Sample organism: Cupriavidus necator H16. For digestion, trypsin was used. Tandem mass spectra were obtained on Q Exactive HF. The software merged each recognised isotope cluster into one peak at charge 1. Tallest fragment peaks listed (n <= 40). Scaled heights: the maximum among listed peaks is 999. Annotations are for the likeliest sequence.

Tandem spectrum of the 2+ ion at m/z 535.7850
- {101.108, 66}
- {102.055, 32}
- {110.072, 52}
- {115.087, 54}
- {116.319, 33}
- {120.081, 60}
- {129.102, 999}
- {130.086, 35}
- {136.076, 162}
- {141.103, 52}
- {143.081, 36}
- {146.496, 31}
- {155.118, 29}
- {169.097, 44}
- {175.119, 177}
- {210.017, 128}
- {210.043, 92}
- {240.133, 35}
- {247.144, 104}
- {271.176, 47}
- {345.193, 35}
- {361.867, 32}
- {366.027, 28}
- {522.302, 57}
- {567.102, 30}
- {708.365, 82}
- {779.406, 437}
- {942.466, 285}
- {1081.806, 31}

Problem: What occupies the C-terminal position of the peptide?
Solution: Arginine [R].

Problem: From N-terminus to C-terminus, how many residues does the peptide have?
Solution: A total of 9 residues.

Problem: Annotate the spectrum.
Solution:
mz,ion
175.119,y1
522.302,y4
708.365,y6
779.406,y7
942.466,y8
271.176,y2-NH3
345.193,b3-H2O
101.108,a1
102.055,E immonium
136.076,Y immonium

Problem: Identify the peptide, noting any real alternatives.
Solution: KYAGEAYLR, 0.99

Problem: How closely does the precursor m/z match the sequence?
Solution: -0.2 ppm, based on a calculated m/z of 535.7851.

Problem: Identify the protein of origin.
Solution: Fructose-bisphosphate aldolase, chromosomal (cbbAC, Q59100), residues 55 to 63 (other genes whose proteins hold it: 1).

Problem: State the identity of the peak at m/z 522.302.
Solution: m/z 522.302 = y4; the last 4 residues (AYLR), charge 1+.